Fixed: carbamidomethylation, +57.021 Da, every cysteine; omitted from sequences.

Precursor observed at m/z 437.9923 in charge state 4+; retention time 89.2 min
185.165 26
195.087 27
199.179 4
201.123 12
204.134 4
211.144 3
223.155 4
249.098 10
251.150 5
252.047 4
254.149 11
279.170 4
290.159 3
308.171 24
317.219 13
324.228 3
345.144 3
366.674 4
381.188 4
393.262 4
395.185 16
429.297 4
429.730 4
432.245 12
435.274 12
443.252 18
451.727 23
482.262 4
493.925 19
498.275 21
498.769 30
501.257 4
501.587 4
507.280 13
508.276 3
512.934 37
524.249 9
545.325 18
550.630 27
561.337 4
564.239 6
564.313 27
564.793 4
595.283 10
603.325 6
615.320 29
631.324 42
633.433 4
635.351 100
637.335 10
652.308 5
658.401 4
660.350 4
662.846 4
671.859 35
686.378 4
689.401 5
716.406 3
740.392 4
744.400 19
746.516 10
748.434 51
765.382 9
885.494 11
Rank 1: VIGHLTDQHLAEFLR - almost certain, 99%
PTMs: none | Molecular formula: C79H125N23O22 | Monoisotopic mass: 1747.9370 Da | Matched intensity: 61% | Backbone bonds with an ion: 12 of 14 | From protein: N-terminal Xaa-Pro-Lys N-methyltransferase 1 (NTMT1, Q9BV86) | Organism: Homo sapiens | Order not shown by the fragments: F13-R15
Peak annotations: a2 185.165; int(GH) 195.087; int(HL-CO) 223.155; int(HL) 251.150; int(IGH) 308.171; y3 435.274; y7^2 443.252; y12^3 493.925; y8-H2O^2 498.275; y8-NH3^2 498.769; b9^2 501.257; y8^2 507.280; y13^3 512.934; y14^3 550.630; y4 564.313; y9^2 564.793; y10^2 615.320; y5 635.351; y11^2 671.859; y12^2 740.392; y6 748.434; y7 885.494

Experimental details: The material is from Homo sapiens. Acquired with HCD fragmentation.